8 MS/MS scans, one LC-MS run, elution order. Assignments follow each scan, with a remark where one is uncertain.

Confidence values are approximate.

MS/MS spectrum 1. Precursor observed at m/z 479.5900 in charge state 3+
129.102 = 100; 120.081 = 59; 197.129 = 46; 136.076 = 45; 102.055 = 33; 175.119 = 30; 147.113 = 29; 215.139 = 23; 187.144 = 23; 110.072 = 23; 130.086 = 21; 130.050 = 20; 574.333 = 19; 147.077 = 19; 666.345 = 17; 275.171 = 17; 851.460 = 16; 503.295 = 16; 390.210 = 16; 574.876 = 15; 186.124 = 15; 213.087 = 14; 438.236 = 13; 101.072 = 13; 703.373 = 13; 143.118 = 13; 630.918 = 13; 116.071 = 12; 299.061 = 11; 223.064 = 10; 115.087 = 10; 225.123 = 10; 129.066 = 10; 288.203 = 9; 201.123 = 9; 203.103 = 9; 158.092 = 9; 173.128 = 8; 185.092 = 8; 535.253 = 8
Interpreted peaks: 147.113 = y1 +K | 275.171 = y3 +GA | 438.236 = y4 +Y | 666.345 = y6 +DL | 851.460 = y8 +GK | 129.102 = y1-H2O | 130.086 = y1-NH3 | 201.123 = y2-NH3 | 225.123 = b2-H2O | 102.055 = a1 | 215.139 = a2 | 136.076 = imm(Y)
ID: ELETLGKDLYGAK - 90%
Mass error: -5.3 ppm
Residues the ladder does not order: E1-L5, G6-K7, D8-L9, G11-A12

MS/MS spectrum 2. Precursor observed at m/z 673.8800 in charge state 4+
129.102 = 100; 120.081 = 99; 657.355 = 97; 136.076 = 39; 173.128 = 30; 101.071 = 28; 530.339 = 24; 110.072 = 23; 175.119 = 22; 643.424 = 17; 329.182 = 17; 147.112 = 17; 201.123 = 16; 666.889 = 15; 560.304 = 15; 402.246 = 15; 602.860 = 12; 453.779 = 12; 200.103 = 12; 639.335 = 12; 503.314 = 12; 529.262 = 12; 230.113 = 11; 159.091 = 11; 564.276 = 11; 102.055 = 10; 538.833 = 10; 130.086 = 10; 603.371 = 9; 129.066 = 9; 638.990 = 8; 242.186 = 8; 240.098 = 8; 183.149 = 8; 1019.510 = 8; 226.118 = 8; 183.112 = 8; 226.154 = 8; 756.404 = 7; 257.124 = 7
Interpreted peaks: 147.112 = y1 +K | 560.304 = y5 | 657.355 = y6 +P | 329.182 = y6^2 | 226.154 = b2 +KP | 453.779 = b8^2 | 503.314 = b9^2 +V | 538.833 = b10^2 +A | 602.860 = b11^2 +Q | 402.246 = b11^3 | 666.889 = b12^2 +Q | 129.102 = y1-H2O | 130.086 = y1-NH3 | 173.128 = internal VT-CO | 183.112 = internal VT-H2O | 200.103 = internal AQ | 201.123 = internal VT | 230.113 = internal TQ | 257.124 = internal QQ | 101.071 = imm(Q) | 120.081 = imm(F)
ID: KPRPVSQLVAQQVTQQFVPPTQSK selected as M+1 - 90%
Residues the ladder does not order: K1-P2, R3-L8, V13-V18, P20-S23

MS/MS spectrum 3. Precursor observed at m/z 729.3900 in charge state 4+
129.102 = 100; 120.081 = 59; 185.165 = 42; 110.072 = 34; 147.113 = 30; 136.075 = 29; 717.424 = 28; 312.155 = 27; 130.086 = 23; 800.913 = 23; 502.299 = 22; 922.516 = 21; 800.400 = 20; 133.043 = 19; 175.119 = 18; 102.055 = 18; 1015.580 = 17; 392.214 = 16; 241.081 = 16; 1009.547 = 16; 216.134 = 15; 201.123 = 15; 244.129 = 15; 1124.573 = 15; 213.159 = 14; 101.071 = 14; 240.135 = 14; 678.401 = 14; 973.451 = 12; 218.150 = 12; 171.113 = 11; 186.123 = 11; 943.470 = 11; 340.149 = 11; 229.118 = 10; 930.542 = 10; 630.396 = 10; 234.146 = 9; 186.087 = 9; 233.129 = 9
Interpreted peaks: 147.113 = y1 +K | 218.150 = y2 +A | 502.299 = y5 +GQV | 630.396 = y6 +K | 717.424 = y7 +S | 930.542 = y9 +NV | 244.129 = b3 +SGV | 973.451 = b9 | 129.102 = y1-H2O | 130.086 = y1-NH3 | 201.123 = y2-NH3 | 216.134 = a3 | 101.071 = imm(Q) | 102.055 = imm(E) | 110.072 = imm(H) | 120.081 = imm(F)
ID: SGVEKDLDEVLQTHSVFVNVSKGQVAK selected as M+1 - 90%
Residues the ladder does not order: S1-V3, E4-E9, V10-V18, N19-V20, G23-V25

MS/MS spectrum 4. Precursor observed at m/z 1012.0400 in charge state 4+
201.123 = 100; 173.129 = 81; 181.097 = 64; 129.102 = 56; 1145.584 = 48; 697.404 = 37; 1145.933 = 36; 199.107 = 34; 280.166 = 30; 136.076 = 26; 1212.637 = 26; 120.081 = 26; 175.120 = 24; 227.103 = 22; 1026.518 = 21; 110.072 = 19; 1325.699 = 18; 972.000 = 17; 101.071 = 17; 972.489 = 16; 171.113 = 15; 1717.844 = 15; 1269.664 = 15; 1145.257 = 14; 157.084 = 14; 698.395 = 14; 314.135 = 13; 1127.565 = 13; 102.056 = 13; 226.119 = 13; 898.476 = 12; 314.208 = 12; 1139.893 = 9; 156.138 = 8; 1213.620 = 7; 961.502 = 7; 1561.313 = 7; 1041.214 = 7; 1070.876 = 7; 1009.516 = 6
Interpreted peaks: 175.120 = y1 +R | 697.404 = y6 | 898.476 = y8 +SN | 1212.637 = y11 +SVQ | 1145.257 = y31^3 | 201.123 = b2 +TV | 314.208 = b3 +L | 961.502 = b18^2 | 1009.516 = y9-NH3 | 173.129 = a2 | 314.135 = internal PES | 101.071 = imm(Q) | 102.056 = imm(E) | 1145.584 = y31^3 iso1
ID: TVLPTVPESPEEEVKASQLSVQQNKLSVQSNPSPQLR selected as M+1 - 85%
Residues the ladder does not order: T1-V2, P4-V6, P7-Q18, L19-L26, S27-Q29, S30-N31, P32-L36

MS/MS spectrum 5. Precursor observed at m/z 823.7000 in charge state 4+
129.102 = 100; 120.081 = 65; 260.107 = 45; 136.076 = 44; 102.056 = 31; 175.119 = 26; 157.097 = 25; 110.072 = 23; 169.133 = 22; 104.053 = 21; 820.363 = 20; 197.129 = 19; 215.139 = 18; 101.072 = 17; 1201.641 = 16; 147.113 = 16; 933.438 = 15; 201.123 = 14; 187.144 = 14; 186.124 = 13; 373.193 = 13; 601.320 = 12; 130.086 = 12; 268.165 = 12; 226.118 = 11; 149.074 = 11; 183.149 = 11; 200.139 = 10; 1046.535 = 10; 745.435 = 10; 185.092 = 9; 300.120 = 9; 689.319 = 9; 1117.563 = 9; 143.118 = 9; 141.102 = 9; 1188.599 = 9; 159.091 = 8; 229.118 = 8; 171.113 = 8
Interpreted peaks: 147.113 = y1 +K | 1201.641 = y11 | 601.320 = y11^2 | 129.102 = y1-H2O | 130.086 = y1-NH3 | 200.139 = y2-H2O | 201.123 = y2-NH3 | 300.120 = internal PSD | 101.072 = imm(Q) | 102.056 = imm(E) | 104.053 = imm(M) | 120.081 = imm(F)
ID: (+42.01)-M(+15.99)QIFVKTLTGKTITLEVEPSDTIENVKAK - 60%

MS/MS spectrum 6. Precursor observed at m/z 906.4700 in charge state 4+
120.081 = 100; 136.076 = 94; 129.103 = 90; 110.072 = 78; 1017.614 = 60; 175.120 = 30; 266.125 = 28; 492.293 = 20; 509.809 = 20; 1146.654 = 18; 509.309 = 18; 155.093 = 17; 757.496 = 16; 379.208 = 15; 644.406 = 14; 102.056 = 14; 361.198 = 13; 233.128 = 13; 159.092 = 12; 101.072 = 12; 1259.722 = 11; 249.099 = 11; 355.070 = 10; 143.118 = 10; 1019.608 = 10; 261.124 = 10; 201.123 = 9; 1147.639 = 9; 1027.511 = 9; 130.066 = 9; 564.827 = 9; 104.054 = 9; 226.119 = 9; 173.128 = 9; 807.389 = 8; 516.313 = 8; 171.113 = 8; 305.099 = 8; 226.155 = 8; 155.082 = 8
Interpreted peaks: 175.120 = y1 +R | 516.313 = y4 +EVI | 644.406 = y5 +K | 757.496 = y6 +L | 1017.614 = y8 +PY | 509.309 = y8^2 | 1146.654 = y9 +E | 1259.722 = y10 +L | 266.125 = b2 +HQ | 379.208 = b3 +I | 492.293 = b4 +L | 1027.511 = b16^2 | 564.827 = y9-H2O^2 | 249.099 = b2-NH3 | 361.198 = b3-H2O | 226.155 = internal PK | 233.128 = internal PY-CO | 261.124 = internal PY | 101.072 = imm(Q) | 102.056 = imm(E) | 110.072 = imm(H) | 120.081 = imm(F) | 136.076 = imm(Y) | 159.092 = imm(W) | 509.809 = y8^2 iso1
ID: HQILPKEQWTKYEEENFYLEPYLKEVIR - 90%
Mass error: +0.0 ppm
Residues the ladder does not order: H1-Q2, P5-N16, F17-Y18, P21-Y22, E25-I27

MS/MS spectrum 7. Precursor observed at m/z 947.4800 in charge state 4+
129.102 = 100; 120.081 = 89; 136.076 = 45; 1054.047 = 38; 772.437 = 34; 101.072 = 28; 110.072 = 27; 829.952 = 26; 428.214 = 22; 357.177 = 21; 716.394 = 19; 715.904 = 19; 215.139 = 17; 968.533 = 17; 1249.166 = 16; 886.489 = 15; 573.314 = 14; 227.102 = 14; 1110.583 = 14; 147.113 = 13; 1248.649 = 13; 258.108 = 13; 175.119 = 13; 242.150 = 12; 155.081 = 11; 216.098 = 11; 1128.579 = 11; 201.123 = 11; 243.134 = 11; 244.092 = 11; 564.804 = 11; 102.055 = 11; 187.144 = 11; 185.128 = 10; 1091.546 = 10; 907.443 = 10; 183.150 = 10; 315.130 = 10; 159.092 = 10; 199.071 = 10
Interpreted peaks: 175.119 = y1 +R | 573.314 = y11^2 | 715.904 = y14^2 +AIT | 772.437 = y15^2 +I | 829.952 = y16^2 +D | 886.489 = y17^2 +L | 1054.047 = y20^2 +GDY | 1110.583 = y21^2 +I | 1128.579 = y11-NH3 | 564.804 = y11-NH3^2 | 185.128 = internal IA | 187.144 = internal TL-CO | 215.139 = internal TL | 216.098 = internal QS | 242.150 = internal LQ | 101.072 = imm(Q) | 120.081 = imm(F) | 136.076 = imm(Y)
ID: GTDDSMTLQSQKFQIGDYLDIAITPPNRAPPPSGR - 60%

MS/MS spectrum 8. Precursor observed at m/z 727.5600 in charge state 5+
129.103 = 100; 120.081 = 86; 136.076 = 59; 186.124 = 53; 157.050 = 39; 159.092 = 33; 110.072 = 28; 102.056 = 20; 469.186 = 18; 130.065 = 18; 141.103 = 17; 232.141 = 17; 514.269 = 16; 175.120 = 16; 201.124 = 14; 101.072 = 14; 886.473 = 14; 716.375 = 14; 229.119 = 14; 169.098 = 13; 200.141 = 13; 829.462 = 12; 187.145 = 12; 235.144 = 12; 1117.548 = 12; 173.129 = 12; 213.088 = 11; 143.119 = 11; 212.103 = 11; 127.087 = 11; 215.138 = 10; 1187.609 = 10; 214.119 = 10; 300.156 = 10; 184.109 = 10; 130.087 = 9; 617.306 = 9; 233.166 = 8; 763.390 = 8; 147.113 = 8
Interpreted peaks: 147.113 = y1 +K | 1117.548 = y18^2 | 214.119 = b2 +NV | 129.103 = y1-H2O | 130.087 = y1-NH3 | 130.065 = y2-NH3^2 | 186.124 = a2 | 300.156 = internal LAD | 617.306 = internal PFRSE | 716.375 = internal PFRSEV | 102.056 = imm(E) | 120.081 = imm(F) | 136.076 = imm(Y) | 159.092 = imm(W)
ID: NVPFRSEVLGWDPDSLADYFKKLNYKDC(+57.02)EK - 60%

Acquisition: The sample under study is from Homo sapiens. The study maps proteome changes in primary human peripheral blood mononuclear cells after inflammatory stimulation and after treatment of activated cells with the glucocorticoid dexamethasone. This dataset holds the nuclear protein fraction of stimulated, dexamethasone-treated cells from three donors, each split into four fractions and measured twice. Recorded for this sample: material: peripheral blood mononuclear cells; treatment: inflammatory stimulation plus dexamethasone; extract: nuclear proteins; method: Q Exactive LC-MS/MS. Proteins were cut into peptides with trypsin. Fragmentation mode: HCD.